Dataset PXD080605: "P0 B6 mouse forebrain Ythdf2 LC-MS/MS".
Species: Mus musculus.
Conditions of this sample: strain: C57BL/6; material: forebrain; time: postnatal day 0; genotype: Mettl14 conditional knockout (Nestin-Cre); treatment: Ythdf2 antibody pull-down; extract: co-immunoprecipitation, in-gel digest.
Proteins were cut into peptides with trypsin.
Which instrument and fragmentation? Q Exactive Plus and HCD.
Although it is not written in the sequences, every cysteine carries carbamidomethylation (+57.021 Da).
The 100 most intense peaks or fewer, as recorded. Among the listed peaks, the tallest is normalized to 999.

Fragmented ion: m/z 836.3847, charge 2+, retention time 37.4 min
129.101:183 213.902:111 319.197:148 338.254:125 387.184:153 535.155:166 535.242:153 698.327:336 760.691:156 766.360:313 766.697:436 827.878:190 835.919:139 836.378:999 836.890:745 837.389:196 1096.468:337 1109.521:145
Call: GRSSFYPEGDQETAK [possible, 60%]
Marked peaks:
319.197,y3
698.327,b6
1096.468,b10
129.101,y1-H2O
827.878,prec-NH3^2+